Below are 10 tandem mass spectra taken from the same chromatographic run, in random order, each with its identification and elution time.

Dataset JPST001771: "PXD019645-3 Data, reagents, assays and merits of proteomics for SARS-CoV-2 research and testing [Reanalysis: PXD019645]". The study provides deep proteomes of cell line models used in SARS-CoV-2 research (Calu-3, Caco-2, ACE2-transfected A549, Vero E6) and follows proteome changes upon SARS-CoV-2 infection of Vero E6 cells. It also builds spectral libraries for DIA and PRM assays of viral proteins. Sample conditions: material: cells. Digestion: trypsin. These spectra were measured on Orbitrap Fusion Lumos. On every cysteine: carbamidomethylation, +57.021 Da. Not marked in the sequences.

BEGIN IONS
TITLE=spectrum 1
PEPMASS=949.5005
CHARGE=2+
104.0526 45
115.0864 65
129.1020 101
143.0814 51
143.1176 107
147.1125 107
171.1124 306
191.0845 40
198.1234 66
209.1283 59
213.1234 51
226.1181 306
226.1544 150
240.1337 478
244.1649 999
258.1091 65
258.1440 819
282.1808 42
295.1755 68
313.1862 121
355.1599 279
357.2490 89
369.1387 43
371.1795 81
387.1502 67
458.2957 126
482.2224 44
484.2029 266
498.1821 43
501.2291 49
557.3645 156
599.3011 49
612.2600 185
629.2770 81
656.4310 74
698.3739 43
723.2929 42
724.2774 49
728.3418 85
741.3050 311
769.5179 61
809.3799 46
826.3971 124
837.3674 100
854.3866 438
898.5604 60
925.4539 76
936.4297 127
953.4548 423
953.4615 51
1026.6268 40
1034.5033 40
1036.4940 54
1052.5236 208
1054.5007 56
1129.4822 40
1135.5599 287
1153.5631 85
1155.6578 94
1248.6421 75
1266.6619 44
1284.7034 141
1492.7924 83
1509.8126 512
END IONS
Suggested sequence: VASMPQEEQELVVTIPK (0.99)
Assigned peaks:
ion	m/z
y1+ +K	147.1125
y2+ +P	244.1649
y3+ +I	357.2490
y4+ +T	458.2957
y5+ +V	557.3645
y6+ +V	656.4310
y7+ +L	769.5179
y8+ +E	898.5604
y9+ +Q	1026.6268
y10+ +E	1155.6578
y11+ +E	1284.7034
y13+ +PQ	1509.8126
b2+ +VA	171.1124
b3+ +S	258.1440
b10+	1129.4822
y1-H2O+	129.1020
y2-H2O+	226.1544
y12-NH3++	698.3739
y13-NH3+	1492.7924
b3-H2O+	240.1337
a2+	143.1176
internal PQ-CO	198.1234
internal PQ	226.1181
internal QE	258.1091
internal PQE	355.1599
internal QEE-H2O	369.1387
internal QEE	387.1502
internal PQEE	484.2029
internal PQEEQ	612.2600
internal PQEEQE	741.3050
imm. M	104.0526
RT: 12.3 min

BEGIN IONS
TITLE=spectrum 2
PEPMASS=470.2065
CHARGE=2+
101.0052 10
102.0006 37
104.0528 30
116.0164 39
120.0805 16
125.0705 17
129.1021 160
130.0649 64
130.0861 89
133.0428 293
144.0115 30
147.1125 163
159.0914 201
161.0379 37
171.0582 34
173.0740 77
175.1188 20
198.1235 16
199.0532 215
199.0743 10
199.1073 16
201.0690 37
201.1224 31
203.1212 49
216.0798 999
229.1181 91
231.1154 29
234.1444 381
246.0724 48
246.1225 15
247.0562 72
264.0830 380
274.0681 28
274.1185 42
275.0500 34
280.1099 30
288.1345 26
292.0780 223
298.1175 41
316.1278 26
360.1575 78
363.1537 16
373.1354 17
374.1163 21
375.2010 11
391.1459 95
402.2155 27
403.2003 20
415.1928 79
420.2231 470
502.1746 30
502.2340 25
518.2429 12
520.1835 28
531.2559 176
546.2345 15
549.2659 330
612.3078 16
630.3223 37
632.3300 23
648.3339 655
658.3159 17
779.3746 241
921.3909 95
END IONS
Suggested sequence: CMVEWSK (0.99)
Assigned peaks:
ion	m/z
y1+ +K	147.1125
y2+ +S	234.1444
y3+ +W	420.2231
y4+ +E	549.2659
y5+ +V	648.3339
y6+ +M	779.3746
b2+ +CM	292.0780
b3+ +V	391.1459
b4+ +E	520.1835
y1-H2O+	129.1021
y1-NH3+	130.0861
y3-H2O+	402.2155
y3-NH3+	403.2003
y4-H2O+	531.2559
y5-H2O+	630.3223
b2-H2O+	274.0681
b3-H2O+	373.1354
b4-H2O+	502.1746
a1+	133.0428
a2+	264.0830
a3+	363.1537
internal VE-CO	201.1224
internal MV-CO	203.1212
internal VE	229.1181
internal MV	231.1154
internal WS-CO	246.1225
internal WS	274.1185
internal EW-CO	288.1345
internal EW-H2O	298.1175
internal EW	316.1278
internal MVE	360.1575
internal MVEW	546.2345
imm. M	104.0528
imm. W	159.0914
RT: 7.1 min

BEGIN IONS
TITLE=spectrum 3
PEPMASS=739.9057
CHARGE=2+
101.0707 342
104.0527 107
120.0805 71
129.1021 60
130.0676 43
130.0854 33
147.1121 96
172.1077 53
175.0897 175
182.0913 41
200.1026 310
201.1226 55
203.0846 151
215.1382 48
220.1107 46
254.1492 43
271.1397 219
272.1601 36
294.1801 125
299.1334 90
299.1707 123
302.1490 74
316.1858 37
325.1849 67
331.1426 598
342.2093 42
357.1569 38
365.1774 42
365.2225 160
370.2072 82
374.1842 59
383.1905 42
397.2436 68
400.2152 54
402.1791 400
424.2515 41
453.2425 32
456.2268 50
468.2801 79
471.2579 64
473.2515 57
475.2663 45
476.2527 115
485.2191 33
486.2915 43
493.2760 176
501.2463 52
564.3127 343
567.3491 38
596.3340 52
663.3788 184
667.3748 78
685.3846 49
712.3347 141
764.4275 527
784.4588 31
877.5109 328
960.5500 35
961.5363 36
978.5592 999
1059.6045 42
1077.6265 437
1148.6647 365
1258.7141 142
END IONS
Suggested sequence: MAQAVTLTVAQAFK (0.99)
Assigned peaks:
ion	m/z
y1+ +K	147.1121
y2+ +F	294.1801
y4+ +QA	493.2760
y5+ +A	564.3127
y6+ +V	663.3788
y7+ +T	764.4275
y8+ +L	877.5109
y9+ +T	978.5592
y10+ +V	1077.6265
y11+ +A	1148.6647
b2+ +MA	203.0846
b3+ +Q	331.1426
b4+ +A	402.1791
b5+ +V	501.2463
y1-H2O+	129.1021
y1-NH3+	130.0854
y4-H2O+	475.2663
y4-NH3+	476.2527
y9-H2O+	960.5500
y9-NH3+	961.5363
y12-H2O+	1258.7141
a2+	175.0897
a4+	374.1842
a5+	473.2515
internal AQ-CO	172.1077
internal AQ	200.1026
internal VT	201.1226
internal TL	215.1382
internal AVT-H2O	254.1492
internal AQA	271.1397
internal AVT	272.1601
internal QAV	299.1707
internal TLT	316.1858
internal AQAV	370.2072
internal QAVT	400.2152
imm. Q	101.0707
imm. M	104.0527
imm. F	120.0805
RT: 12.3 min

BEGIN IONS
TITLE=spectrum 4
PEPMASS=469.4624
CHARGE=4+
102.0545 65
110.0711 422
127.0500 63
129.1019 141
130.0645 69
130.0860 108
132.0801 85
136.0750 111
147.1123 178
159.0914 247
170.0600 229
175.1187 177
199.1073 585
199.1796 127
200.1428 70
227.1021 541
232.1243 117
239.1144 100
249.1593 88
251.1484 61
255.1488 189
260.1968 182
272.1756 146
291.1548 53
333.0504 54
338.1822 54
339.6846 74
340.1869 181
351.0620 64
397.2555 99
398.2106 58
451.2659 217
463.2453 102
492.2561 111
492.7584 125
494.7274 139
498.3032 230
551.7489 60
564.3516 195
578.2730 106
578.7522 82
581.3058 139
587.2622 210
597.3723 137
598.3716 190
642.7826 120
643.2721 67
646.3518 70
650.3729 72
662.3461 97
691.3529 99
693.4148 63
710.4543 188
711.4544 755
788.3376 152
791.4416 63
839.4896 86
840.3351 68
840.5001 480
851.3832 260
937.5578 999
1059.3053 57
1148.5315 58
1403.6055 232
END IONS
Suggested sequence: WLGDTEANHCLDCKR (0.99)
Assigned peaks:
ion	m/z
y1+ +R	175.1187
y3+ +CK	463.2453
y3++	232.1243
y4+ +D	578.2730
y5+ +L	691.3529
y6+ +C	851.3832
y7++ +H	494.7274
y8++ +N	551.7489
y9++ +A	587.2622
y11+ +TE	1403.6055
y13++ +GD	788.3376
y9-NH3++	578.7522
y10-H2O++	642.7826
y10-NH3++	643.2721
a2+	272.1756
imm. E	102.0545
imm. H	110.0711
imm. W	159.0914
RT: 6.1 min

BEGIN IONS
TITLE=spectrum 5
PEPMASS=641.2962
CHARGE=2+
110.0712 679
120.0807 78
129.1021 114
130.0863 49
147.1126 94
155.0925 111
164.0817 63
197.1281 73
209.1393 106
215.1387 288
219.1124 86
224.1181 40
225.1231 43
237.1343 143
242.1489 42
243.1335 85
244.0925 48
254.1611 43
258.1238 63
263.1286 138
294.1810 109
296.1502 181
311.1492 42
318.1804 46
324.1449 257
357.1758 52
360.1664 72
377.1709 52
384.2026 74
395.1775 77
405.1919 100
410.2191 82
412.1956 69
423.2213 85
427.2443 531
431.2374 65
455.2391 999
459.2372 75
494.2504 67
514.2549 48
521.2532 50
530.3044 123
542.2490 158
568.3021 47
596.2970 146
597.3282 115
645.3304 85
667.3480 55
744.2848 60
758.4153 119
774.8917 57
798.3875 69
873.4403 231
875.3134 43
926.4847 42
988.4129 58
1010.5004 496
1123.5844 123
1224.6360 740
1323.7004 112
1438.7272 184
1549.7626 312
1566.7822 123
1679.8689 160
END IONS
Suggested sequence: [-17.0265]-QEDKMEMLFK (0.99)
Assigned peaks:
ion	m/z
y1+ +K	147.1126
y2+ +F	294.1810
y5+ +EML	667.3480
y6+ +M	798.3875
y7+ +K	926.4847
y8++ +D	521.2532
b6+	744.2848
b8+ +ML	988.4129
y1-H2O+	129.1021
y1-NH3+	130.0863
imm. F	120.0807
RT: 11.9 min

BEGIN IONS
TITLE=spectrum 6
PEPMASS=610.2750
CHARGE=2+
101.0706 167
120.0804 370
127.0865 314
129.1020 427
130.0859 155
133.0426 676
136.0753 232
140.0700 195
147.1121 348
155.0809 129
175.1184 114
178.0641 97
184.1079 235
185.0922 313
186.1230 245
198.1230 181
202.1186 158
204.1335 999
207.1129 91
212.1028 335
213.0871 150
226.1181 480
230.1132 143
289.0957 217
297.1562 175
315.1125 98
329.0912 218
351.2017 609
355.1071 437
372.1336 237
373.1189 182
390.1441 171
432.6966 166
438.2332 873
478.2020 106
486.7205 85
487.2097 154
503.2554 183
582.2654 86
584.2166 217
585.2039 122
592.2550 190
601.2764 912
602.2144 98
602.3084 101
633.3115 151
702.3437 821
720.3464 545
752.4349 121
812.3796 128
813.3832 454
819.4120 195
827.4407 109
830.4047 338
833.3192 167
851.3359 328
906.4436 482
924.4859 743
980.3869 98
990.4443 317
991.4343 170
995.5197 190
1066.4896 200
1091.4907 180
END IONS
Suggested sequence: QTCQTYSFGK (0.99)
Assigned peaks:
ion	m/z
y1+ +K	147.1121
y2+ +G	204.1335
y3+ +F	351.2017
y4+ +S	438.2332
y6+ +TY	702.3437
y7+ +Q	830.4047
y8+ +C	990.4443
y9+ +T	1091.4907
b2+ +QT	230.1132
b3+ +C	390.1441
y1-H2O+	129.1020
y1-NH3+	130.0859
y2-H2O+	186.1230
y7-NH3+	813.3832
y8-H2O++	486.7205
y8-NH3++	487.2097
b2-H2O+	212.1028
b2-NH3+	213.0871
b3-H2O+	372.1336
b3-NH3+	373.1189
b7-H2O+	851.3359
a1+	101.0706
a2+	202.1186
internal CQ	289.0957
imm. F	120.0804
imm. C(cam)	133.0426
imm. Y	136.0753
RT: 5.6 min

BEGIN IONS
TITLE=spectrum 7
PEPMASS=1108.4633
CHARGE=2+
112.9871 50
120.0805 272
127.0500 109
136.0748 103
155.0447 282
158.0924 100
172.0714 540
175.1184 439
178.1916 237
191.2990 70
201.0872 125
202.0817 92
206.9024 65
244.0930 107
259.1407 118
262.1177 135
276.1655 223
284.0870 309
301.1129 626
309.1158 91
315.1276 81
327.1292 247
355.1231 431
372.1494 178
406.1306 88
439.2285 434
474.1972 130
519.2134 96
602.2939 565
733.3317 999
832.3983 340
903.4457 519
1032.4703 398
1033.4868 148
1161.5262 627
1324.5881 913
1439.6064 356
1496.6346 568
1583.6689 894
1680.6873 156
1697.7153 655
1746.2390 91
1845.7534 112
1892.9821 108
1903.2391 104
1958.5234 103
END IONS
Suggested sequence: GNEAFNSGDYEEAVMYYTR (0.99)
Assigned peaks:
ion	m/z
y1+ +R	175.1184
y2+ +T	276.1655
y3+ +Y	439.2285
y4+ +Y	602.2939
y5+ +M	733.3317
y6+ +V	832.3983
y7+ +A	903.4457
y8+ +E	1032.4703
y9+ +E	1161.5262
y10+ +Y	1324.5881
y11+ +D	1439.6064
y12+ +G	1496.6346
y13+ +S	1583.6689
y14+ +N	1697.7153
b2+ +GN	172.0714
b3+ +E	301.1129
b4+ +A	372.1494
b5+ +F	519.2134
y1-NH3+	158.0924
y2-NH3+	259.1407
y14-NH3+	1680.6873
b2-NH3+	155.0447
b3-NH3+	284.0870
b4-NH3+	355.1231
internal EA	201.0872
internal NS	202.0817
internal NE	244.0930
internal FN	262.1177
internal NEA	315.1276
imm. F	120.0805
imm. Y	136.0748
RT: 13.0 min

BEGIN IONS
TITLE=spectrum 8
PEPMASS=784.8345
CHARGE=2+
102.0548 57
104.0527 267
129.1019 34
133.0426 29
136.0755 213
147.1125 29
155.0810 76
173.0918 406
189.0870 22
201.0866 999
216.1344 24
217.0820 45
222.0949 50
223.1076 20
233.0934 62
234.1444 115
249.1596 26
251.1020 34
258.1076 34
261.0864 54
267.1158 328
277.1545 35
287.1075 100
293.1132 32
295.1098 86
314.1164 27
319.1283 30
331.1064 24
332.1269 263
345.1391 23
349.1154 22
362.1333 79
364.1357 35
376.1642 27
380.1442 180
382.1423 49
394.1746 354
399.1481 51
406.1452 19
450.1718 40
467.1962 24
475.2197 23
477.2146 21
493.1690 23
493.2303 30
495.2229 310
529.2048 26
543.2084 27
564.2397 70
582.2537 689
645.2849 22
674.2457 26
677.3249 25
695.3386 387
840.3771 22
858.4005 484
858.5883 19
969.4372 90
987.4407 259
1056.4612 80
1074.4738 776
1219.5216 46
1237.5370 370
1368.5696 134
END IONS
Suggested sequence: AEMYSEYLSTCSK (0.99)
Assigned peaks:
ion	m/z
y1+ +K	147.1125
y2+ +S	234.1444
y3+ +C	394.1746
y4+ +T	495.2229
y5+ +S	582.2537
y6+ +L	695.3386
y7+ +Y	858.4005
y8+ +E	987.4407
y9+ +S	1074.4738
y10+ +Y	1237.5370
y11+ +M	1368.5696
b2+ +AE	201.0866
b3+ +M	332.1269
y1-H2O+	129.1019
y2-H2O+	216.1344
y3-H2O+	376.1642
y4-H2O+	477.2146
y5-H2O+	564.2397
y6-H2O+	677.3249
y8-H2O+	969.4372
y9-H2O+	1056.4612
y10-H2O+	1219.5216
b3-H2O+	314.1164
a2+	173.0918
internal ST	189.0870
internal SE	217.0820
internal YS-CO	223.1076
internal YS-H2O	233.0934
internal YL-CO	249.1596
internal YS	251.1020
internal MY-CO	267.1158
internal YL	277.1545
internal EY	293.1132
internal MY	295.1098
internal STC-H2O	331.1064
internal STC	349.1154
internal YSE-H2O	362.1333
internal YSE	380.1442
internal MYS	382.1423
internal SEYL	493.2303
internal YSEY	543.2084
imm. E	102.0548
imm. M	104.0527
imm. C(cam)	133.0426
imm. Y	136.0755
RT: 9.1 min

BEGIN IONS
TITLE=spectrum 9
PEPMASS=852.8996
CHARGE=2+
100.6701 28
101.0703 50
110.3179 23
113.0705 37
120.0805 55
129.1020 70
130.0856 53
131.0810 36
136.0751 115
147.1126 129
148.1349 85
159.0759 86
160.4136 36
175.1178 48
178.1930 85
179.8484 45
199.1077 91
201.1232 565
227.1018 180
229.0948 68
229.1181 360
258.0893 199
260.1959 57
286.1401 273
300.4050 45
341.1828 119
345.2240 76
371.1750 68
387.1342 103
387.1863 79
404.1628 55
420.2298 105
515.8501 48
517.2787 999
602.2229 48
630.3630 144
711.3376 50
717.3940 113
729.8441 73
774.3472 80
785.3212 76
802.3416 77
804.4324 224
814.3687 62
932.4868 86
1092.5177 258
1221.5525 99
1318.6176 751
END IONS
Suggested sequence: DLGTPECQSSLPCLK (0.99)
Assigned peaks:
ion	m/z
y1+ +K	147.1126
y2+ +L	260.1959
y3+ +C	420.2298
y4+ +P	517.2787
y5+ +L	630.3630
y6+ +S	717.3940
y7+ +S	804.4324
y8+ +Q	932.4868
y9+ +C	1092.5177
y10+ +E	1221.5525
y11+ +P	1318.6176
b2+ +DL	229.1181
b3+ +G	286.1401
b4+ +T	387.1863
y1-H2O+	129.1020
y1-NH3+	130.0856
y13-H2O++	729.8441
a2+	201.1232
internal GT-CO	131.0810
internal GT	159.0759
internal TP	199.1077
internal PE	227.1018
internal PC	258.0893
internal LPC	371.1750
internal PEC	387.1342
internal PECQS	602.2229
imm. Q	101.0703
RT: 10.9 min

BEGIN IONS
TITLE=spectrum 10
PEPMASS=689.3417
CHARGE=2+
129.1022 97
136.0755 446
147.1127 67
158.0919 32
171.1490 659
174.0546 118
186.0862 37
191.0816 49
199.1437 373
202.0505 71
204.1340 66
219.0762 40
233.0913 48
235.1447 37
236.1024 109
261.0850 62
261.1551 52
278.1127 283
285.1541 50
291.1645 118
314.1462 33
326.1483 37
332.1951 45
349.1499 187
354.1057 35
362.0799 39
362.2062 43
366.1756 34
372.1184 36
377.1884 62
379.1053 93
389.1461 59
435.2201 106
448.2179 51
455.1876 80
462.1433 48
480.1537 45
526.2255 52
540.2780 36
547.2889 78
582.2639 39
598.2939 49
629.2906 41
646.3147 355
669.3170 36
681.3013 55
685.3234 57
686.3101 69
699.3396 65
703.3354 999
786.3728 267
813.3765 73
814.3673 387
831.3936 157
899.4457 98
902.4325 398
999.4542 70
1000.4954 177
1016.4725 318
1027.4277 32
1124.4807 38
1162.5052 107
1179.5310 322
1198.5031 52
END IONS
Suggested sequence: VVYNAQGPNGSSGK (0.99)
Assigned peaks:
ion	m/z
y1+ +K	147.1127
y2+ +G	204.1340
y3+ +S	291.1645
y5+ +GS	435.2201
y7+ +PN	646.3147
y8+ +G	703.3354
y9+ +Q	831.3936
y10+ +A	902.4325
y11+ +N	1016.4725
y12+ +Y	1179.5310
b2+ +VV	199.1437
b3+ +Y	362.2062
b5+ +NA	547.2889
y1-H2O+	129.1022
y7-NH3+	629.2906
y8-H2O+	685.3234
y8-NH3+	686.3101
y9-H2O+	813.3765
y9-NH3+	814.3673
y11-NH3+	999.4542
y12-NH3+	1162.5052
a2+	171.1490
internal NA-CO	158.0919
internal NA	186.0862
internal YN	278.1127
internal NAQ	314.1462
internal GPNG	326.1483
internal YNA	349.1499
internal VYNA	448.2179
imm. Y	136.0755
RT: 4.0 min